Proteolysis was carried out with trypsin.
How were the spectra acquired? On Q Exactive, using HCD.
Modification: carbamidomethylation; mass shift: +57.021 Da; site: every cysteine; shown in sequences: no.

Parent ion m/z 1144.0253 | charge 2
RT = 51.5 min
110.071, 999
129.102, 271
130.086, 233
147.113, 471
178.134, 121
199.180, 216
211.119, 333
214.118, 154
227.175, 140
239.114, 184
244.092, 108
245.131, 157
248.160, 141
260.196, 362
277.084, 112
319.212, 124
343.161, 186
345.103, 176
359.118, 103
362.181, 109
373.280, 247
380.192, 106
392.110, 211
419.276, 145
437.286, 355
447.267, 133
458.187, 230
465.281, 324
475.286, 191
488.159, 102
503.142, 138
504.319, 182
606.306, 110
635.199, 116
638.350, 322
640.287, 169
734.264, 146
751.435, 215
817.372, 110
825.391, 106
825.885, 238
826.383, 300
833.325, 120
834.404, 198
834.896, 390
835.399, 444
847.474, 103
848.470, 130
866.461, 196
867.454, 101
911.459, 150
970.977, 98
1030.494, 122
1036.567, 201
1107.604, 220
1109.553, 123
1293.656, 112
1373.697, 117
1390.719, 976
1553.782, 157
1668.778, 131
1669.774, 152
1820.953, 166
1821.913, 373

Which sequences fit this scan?
VNEDEM[Oxidation]YPGEAGIDIYNLTK, 99%

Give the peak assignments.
[(147.113, "y_1+"), (248.160, "y_2+"), (475.286, "y_4+"), (638.350, "y_5+"), (751.435, "y_6+"), (866.461, "y_7+"), (1036.567, "y_9+"), (1107.604, "y_10+"), (1293.656, "y_12+"), (1390.719, "y_13+"), (1553.782, "y_14+"), (214.118, "b_2+"), (343.161, "b_3+"), (458.187, "b_4+"), (734.264, "b_6+"), (129.102, "y_1-H2O+"), (130.086, "y_1-NH3+"), (1373.697, "y_13-NH3+"), (833.325, "b_7-CH4SO+"), (359.118, "internal NED"), (392.110, "internal DEM[Oxidation]"), (488.159, "internal NEDE")]